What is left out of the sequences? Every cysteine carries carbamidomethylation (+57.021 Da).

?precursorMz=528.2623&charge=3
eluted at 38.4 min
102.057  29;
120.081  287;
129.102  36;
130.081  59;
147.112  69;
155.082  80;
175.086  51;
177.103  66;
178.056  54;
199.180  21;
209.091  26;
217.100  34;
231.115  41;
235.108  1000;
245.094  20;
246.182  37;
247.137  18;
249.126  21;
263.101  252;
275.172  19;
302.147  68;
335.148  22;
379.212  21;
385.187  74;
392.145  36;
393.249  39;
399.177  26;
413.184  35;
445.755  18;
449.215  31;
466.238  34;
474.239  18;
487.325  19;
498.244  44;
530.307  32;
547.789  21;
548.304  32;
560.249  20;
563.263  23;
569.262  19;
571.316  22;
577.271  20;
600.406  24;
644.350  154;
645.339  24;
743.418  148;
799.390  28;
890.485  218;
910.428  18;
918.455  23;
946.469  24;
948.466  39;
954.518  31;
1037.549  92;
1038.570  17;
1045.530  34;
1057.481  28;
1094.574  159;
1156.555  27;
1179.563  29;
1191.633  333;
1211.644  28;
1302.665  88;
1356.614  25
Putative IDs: {"DFEPGFFVNHFVK": "near certain, 99%"}
PTMs: none | Formula: C78H103N17O19 | Theoretical neutral mass: 1581.7616 Da | Precursor error: +2.2 ppm | Explained intensity: 73% | Backbone bonds with an ion: 11 of 12 | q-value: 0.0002 | Neutral mass: 1581.765 Da
Ion assignments: 147.112 (y1); 246.182 (y2); 393.249 (y3); 530.307 (y4); 644.350 (y5); 743.418 (y6); 890.485 (y7); 1037.549 (y8); 1094.574 (y9); 547.789 (y9²⁺); 1191.633 (y10); 263.101 (b2); 392.145 (b3); 129.102 (y1-H2O); 1302.665 (y11-H2O); 245.094 (b2-H2O); 235.108 (a2); 155.082 (int. PG); 302.147 (int. PGF); 399.177 (int. NHF); 449.215 (int. PGFF); 498.244 (int. FVNH); 120.081 (Imm-F)

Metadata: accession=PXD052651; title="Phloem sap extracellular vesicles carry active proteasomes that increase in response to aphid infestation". The analysed material came from Cucumis melo var. momordica. Conditions of this sample: material: phloem sap extracellular vesicles. Enzymatic digestion was performed using trypsin. Instrument: TripleTOF 5600.